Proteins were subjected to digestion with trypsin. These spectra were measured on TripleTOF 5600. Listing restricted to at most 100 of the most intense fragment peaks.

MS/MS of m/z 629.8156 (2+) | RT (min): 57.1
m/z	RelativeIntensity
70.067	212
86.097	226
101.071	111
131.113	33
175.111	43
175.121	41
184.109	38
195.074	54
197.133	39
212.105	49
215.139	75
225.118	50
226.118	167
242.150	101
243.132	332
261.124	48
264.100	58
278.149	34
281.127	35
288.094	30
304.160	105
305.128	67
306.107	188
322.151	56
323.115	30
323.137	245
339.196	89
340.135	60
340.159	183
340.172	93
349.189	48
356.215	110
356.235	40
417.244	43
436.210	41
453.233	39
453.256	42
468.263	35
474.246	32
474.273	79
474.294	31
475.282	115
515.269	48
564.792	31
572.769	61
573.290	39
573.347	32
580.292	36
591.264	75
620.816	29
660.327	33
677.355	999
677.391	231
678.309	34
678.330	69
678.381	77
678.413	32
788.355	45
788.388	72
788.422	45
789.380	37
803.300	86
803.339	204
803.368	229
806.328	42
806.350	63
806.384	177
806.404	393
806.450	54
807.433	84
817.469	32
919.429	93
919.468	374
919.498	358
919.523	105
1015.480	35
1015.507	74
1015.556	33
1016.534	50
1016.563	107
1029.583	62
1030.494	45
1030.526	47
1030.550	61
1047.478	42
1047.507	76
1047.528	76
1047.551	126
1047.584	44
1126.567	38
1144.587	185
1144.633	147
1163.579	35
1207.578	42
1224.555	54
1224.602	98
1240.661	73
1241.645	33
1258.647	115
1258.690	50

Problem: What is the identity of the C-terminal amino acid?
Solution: The residue is arginine (R).

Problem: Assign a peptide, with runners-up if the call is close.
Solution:
#1 NPQIEPYIER | 99%

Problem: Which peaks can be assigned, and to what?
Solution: 175.12 [y1] | 304.16 [y2] | 417.24 [y3] | 580.29 [y4] | 677.36 [y5] | 339.20 [y5^2+] | 806.40 [y6] | 919.50 [y7] | 1047.55 [y8] | 1144.59 [y9] | 212.11 [b2] | 340.16 [b3] | 453.26 [b4] | 660.33 [y5-17] | 788.39 [y6-18] | 789.38 [y6-17] | 1030.53 [y8-17] | 515.27 [y8-18^2+] | 1126.57 [y9-18] | 195.07 [b2-17] | 322.15 [b3-18] | 323.14 [b3-17] | 436.21 [b4-17] | 184.11 [a2] | 620.82 [prec-18^2+] | 1258.65 [prec] | 70.07 [imm(P)] | 86.10 [imm(L/I)] | 101.07 [imm(Q)]

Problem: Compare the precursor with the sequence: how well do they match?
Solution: m/z calculated: 629.8250. Resulting error: -14.8 ppm.